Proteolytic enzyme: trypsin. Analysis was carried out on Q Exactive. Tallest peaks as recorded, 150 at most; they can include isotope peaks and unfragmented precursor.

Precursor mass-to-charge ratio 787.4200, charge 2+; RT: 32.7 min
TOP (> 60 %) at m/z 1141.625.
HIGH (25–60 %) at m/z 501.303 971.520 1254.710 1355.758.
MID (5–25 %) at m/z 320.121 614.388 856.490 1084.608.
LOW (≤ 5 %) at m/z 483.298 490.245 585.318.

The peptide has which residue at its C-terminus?
K = lysine.

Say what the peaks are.
501.303 → y5
614.388 → y6 +L
856.490 → y8 +NQ
971.520 → y9 +D
1084.608 → y10 +I
1141.625 → y11 +G
1254.710 → y12 +L
1355.758 → y13 +T
483.298 → y5-H2O

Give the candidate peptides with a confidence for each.
1) M(ox)ATLGIDNQLPTGVK, probability 0.99